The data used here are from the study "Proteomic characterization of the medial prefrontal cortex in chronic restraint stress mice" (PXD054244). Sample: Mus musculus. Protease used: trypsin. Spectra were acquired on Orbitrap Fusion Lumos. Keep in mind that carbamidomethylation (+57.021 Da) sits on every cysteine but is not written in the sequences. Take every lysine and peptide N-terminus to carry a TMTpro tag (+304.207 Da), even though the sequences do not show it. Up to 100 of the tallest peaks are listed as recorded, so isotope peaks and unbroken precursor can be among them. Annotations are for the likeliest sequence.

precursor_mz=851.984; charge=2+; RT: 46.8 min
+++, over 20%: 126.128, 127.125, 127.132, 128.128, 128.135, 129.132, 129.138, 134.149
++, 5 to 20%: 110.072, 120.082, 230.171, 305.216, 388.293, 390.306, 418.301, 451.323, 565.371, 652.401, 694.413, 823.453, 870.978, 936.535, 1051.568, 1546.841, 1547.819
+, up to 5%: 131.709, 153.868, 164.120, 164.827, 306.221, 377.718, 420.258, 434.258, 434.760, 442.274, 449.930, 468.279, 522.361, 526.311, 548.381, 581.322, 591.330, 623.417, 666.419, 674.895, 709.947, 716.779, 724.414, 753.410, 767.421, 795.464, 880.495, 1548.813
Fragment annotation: 451.323 y1 +K, 652.401 y3 +SN, 767.421 y4 +D, 880.495 y5 +L, 418.301 b1 +L, 565.371 b2 +F, 694.413 b3 +E, 823.453 b4 +E, 936.535 b5 +L, 1051.568 b6 +D, 390.306 a1, 666.419 a3, 795.464 a4, 120.082 immonium F, 305.216 tag ion, 126.128 reporter ion, 127.125 reporter ion, 127.132 reporter ion, 128.128 reporter ion, 128.135 reporter ion, 129.132 reporter ion, 129.138 reporter ion, 134.149 reporter ion, 306.221 tag ion iso1
Ranking:
#1 LFEELDSNK (confident, 99%)
Mods: only the fixed ones; Share of listed intensity explained: 87%; Cleavages seen: 7 of 8; Protein: Mitochondrial adenyl nucleotide antiporter SLC25A23 (Slc25a23, Q6GQS1); Protein's organism: Mus musculus; Stretches of unproven order: S7-N8